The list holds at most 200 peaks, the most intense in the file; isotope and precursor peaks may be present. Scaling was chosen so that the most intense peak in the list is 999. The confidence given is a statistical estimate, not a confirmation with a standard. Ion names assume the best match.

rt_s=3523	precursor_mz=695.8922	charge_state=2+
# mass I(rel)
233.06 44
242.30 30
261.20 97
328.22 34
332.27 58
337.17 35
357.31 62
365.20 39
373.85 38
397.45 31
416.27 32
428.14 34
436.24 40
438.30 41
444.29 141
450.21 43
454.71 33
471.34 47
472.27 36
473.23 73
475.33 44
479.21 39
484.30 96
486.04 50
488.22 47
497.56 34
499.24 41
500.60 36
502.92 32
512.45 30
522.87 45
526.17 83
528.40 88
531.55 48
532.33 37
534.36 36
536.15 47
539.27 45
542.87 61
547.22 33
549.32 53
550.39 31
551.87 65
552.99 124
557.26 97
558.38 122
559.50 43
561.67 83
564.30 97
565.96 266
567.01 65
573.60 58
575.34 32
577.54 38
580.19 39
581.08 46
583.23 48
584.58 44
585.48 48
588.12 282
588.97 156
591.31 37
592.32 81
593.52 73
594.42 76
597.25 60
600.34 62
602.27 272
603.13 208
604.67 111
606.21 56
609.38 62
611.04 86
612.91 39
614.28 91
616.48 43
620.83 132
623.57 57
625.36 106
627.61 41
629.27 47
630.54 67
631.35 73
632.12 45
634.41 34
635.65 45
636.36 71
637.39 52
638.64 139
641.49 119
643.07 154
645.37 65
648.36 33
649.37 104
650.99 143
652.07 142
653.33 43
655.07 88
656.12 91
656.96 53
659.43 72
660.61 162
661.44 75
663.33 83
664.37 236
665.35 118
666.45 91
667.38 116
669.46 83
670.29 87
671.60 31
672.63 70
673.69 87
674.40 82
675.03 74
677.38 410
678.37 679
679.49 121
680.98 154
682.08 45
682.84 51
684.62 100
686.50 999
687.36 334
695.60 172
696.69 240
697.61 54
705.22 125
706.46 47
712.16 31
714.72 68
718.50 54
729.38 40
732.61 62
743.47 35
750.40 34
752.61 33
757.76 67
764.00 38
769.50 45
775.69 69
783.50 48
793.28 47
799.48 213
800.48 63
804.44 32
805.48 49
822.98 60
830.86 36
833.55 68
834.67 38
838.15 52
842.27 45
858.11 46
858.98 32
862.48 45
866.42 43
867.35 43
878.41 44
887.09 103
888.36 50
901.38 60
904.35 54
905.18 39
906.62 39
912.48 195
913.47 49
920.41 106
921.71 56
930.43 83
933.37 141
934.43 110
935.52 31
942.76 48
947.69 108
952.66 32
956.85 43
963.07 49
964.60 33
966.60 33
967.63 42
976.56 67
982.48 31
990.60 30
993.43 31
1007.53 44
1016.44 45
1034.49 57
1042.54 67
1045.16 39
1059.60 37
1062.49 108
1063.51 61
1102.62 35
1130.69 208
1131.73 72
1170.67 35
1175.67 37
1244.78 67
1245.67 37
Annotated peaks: 357.31 (y3); 444.29 (y4); 558.38 (y5); 686.50 (y6); 799.48 (y7); 912.48 (y8); 1059.60 (y9); 1130.69 (y10); 565.96 (y10++); 261.20 (b2); 332.27 (b3); 479.21 (b4); 592.32 (b5); 705.22 (b6); 833.55 (b7); 947.69 (b8); 1034.49 (b9); 1244.78 (b11); 930.43 (b8-NH3); 564.30 (a5); 677.38 (a6); 559.50 (y5 isotope); 800.48 (y7 isotope); 834.67 (b7 isotope); 913.47 (y8 isotope); 1245.67 (b11 isotope)
Top candidate: FLAM(ox)LLQNSPIK
Chance of being right: 99%
Modifications: oxidation on M4
Chemical formula: C64H107N15O17S
Precursor mass error: +0.6 ppm
Intensity explained: 23%
Order taken from the database: F1-L2, P10-I11

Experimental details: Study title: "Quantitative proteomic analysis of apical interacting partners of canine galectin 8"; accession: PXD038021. The biological material was derived from Canis lupus familiaris. Conditions of this sample: treatment: GST-galectin 8 pull-down; extract: apical biotinylation and two-step affinity purification. Proteolytic enzyme: trypsin. Recorded with CID fragmentation (instrument: LTQ Orbitrap Elite). Fragment m/z values are accurate only to about 0.5.